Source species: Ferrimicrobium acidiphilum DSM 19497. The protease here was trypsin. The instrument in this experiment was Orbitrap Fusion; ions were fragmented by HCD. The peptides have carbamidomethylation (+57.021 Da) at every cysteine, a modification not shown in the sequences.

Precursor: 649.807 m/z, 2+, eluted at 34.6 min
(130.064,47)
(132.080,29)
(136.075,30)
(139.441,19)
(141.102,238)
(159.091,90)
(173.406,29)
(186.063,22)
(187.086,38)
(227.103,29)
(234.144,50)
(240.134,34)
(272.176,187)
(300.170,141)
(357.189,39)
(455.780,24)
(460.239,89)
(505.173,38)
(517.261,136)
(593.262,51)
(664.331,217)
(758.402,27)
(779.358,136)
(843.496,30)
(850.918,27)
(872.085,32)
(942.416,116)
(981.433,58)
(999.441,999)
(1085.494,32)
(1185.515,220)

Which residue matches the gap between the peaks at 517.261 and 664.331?
It works out to 147.070, which fits phenylalanine (F) (residue mass 147.068).

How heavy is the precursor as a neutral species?
1297.599 Da = 2 × (m/z − 1.00728).

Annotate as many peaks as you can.
y2 +SK at 234.144; y4 +PE at 460.239; y5 +G at 517.261; y6 +F at 664.331; y7 +D at 779.358; y8 +Y at 942.416; y9 +G at 999.441; y10 +W at 1185.515; y10^2 at 593.262; b2 +IW at 300.170; b3 +G at 357.189; y9-H2O at 981.433; a2 at 272.176; internal-PE at 227.103; imm(Y) at 136.075; imm(W) at 159.091

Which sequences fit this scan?
IWGYDFGPESK
Chance of being right: 99%

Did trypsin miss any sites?
None were missed.

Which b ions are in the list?
b2 and b3.